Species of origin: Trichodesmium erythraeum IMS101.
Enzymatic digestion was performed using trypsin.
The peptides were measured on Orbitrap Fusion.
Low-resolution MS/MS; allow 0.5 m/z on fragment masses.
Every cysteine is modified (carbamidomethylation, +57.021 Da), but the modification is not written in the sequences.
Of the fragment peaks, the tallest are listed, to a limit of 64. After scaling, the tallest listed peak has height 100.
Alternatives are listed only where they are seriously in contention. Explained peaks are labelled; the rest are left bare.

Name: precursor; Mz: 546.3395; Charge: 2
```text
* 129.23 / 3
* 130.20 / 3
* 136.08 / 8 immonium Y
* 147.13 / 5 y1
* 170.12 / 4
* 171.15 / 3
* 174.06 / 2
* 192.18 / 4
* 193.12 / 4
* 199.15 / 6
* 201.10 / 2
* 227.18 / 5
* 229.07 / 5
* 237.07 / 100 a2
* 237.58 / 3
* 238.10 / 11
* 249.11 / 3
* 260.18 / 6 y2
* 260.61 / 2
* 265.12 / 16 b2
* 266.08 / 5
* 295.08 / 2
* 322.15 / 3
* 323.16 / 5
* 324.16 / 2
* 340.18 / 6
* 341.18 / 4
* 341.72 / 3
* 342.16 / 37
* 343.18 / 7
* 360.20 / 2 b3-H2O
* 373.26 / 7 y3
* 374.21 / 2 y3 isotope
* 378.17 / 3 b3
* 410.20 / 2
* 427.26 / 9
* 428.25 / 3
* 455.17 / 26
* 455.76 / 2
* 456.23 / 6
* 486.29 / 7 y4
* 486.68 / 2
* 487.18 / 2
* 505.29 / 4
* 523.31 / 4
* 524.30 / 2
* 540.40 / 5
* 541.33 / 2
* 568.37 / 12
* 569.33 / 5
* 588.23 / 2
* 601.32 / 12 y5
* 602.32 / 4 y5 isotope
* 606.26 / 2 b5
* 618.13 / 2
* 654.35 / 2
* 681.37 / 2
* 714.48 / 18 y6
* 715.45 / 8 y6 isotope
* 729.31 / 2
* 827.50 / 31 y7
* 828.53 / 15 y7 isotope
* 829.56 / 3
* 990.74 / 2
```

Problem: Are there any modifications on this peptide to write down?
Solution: No, none.

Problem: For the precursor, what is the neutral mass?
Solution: In daltons, 1090.664, from (m/z − 1.00728) × 2.

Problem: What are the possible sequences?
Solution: TYLLDILLK 99%

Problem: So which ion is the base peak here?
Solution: mz=237.07; ion=a2; description=the first 2 residues (TY), charge 1+, minus CO

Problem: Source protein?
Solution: Type III restriction enzyme, res subunit (Tery_2422, Q112D5), residues 213 to 221.

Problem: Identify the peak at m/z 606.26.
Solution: Assignment for m/z 606.26: b5, i.e. the first 5 residues (TYLLD), charge 1+.

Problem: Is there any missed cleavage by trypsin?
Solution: Missed cleavages: none.